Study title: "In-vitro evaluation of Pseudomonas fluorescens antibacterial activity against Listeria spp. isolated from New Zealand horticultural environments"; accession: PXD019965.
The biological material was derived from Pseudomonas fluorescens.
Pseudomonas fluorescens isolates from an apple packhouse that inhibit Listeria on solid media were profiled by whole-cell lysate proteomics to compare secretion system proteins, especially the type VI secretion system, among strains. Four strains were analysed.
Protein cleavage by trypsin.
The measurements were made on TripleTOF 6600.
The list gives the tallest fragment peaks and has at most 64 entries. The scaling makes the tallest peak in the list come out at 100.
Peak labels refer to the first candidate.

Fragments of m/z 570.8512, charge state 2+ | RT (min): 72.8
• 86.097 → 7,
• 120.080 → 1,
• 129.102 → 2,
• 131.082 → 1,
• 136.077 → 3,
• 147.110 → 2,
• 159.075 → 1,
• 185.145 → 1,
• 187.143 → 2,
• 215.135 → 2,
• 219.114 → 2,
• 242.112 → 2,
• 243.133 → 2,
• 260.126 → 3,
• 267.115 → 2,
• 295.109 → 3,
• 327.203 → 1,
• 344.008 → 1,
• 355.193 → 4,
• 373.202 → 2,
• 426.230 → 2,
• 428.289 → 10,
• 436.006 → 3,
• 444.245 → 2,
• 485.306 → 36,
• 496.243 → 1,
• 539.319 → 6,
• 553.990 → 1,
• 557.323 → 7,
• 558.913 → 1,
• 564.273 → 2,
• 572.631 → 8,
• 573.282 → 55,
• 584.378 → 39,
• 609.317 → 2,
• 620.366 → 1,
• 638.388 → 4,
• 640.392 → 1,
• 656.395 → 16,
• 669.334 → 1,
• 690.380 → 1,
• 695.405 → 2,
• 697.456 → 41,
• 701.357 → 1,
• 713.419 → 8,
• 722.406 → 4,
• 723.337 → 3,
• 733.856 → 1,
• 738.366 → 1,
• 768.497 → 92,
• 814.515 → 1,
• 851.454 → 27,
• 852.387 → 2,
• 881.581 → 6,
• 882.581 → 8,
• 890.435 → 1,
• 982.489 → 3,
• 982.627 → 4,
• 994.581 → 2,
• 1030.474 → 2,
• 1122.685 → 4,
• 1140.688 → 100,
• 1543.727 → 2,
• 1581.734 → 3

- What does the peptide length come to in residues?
  It contains 12 residues.

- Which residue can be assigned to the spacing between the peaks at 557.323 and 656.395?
  Peak-to-peak difference 99.072; matches valine (V), residue mass 99.068.

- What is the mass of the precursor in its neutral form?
  The value is 1139.688 Da, the product of (m/z − 1.00728) and 2.

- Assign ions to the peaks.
  y4+ (428.289), y5+ (485.306), y6+ (584.378), y7+ (697.456), y8+ (768.497), y9+ (881.581), y10+ (982.627), b2+ (159.075), b3+ (260.126), b4+ (373.202), b5+ (444.245), b6+ (557.323), b7+ (656.395), b8+ (713.419), b11+ (994.581), y1-H2O+ (129.102), b3-H2O+ (242.112), b4-H2O+ (355.193), b5-H2O+ (426.230), b6-H2O+ (539.319), b7-H2O+ (638.388), b8-H2O+ (695.405), a2+ (131.082), p+ (1140.688), imm(L/I) (86.097)

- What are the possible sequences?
  SATIALVGPLAK, 99%